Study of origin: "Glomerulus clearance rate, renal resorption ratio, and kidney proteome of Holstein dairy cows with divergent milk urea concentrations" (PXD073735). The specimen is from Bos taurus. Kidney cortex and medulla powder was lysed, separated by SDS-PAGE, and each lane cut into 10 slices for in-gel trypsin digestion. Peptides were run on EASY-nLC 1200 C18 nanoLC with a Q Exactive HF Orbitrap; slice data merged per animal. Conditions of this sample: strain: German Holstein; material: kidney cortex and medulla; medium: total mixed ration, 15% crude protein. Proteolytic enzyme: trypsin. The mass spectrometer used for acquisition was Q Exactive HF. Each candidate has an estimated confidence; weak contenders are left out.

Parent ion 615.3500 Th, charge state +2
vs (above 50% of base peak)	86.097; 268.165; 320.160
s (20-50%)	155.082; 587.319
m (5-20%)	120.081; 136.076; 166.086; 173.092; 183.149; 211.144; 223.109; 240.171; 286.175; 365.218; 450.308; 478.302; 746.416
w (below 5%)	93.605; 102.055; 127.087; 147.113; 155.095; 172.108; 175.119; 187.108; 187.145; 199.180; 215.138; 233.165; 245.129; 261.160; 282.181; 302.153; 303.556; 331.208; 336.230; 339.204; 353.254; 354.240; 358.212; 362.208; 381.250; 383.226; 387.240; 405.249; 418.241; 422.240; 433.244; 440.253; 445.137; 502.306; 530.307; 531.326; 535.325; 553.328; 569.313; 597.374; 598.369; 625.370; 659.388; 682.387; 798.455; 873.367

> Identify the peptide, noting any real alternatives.
ATLFPLPGLPGF (confidence 0.99)

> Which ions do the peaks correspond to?
166.086 -> y1+, 223.109 -> y2+, 320.160 -> y3+, 587.319 -> y6+, 173.092 -> b2+, 286.175 -> b3+, 433.244 -> b4+, 302.153 -> y3-H2O+, 155.082 -> b2-H2O+, 268.165 -> b3-H2O+, 625.370 -> b6-H2O+, 405.249 -> a4+, 183.149 -> int. PL-CO, 187.145 -> int. TL-CO, 211.144 -> int. PL, 215.138 -> int. TL, 233.165 -> int. LF-CO, 245.129 -> int. FP, 261.160 -> int. LF, 358.212 -> int. LFP, 362.208 -> int. TLF, 365.218 -> int. PLPG, 381.250 -> int. LPGL, 422.240 -> int. PGLPG, 478.302 -> int. PLPGL, 86.097 -> L/I immonium, 120.081 -> F immonium

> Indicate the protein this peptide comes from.
Serine hydroxymethyltransferase, cytosolic (SHMT1, Q5E9P9), residues 473 to 484.

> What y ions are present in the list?
y1, y2, y3 and y6.

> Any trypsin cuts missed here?
Missed cleavages: none.

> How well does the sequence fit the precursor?
That is an error of -0.1 ppm, since the calculated m/z is 615.3501.